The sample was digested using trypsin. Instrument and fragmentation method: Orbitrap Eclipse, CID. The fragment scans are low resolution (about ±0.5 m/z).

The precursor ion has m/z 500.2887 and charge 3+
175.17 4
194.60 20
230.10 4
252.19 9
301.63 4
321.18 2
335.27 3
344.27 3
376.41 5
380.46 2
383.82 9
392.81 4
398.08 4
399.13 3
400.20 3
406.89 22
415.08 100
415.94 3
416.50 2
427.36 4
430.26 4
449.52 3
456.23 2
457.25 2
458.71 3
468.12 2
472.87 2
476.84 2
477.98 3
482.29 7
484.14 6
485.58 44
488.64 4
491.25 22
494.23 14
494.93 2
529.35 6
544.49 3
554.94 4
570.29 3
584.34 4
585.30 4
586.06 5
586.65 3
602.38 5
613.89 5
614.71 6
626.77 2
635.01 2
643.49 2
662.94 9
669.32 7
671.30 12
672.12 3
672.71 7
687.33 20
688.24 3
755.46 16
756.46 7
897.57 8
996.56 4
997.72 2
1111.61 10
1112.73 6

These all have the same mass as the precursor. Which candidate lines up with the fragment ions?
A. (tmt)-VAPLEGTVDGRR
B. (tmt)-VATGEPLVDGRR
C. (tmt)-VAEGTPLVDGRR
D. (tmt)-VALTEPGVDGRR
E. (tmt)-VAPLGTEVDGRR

Best fit: C
Matches (b and y ions) = 12 for A, 13 for B, 16 for C, 14 for D and 12 for E.

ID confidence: near certain
Ions assigned: y1 175.17; y3²⁺ 194.60; y4²⁺ 252.19; b6-H2O²⁺ 383.82; b6²⁺ 392.81; y7²⁺ 406.89; y8²⁺ 457.25; y9²⁺ 485.58; precursor-H2O³⁺ 494.23; b3 529.35; y5-H2O 584.34; y5 602.38; b11²⁺ 662.94; b5 687.33; b5+i 688.24; b7 897.57; b8 996.56; b8+i 997.72; b9 1111.61; b9+i 1112.73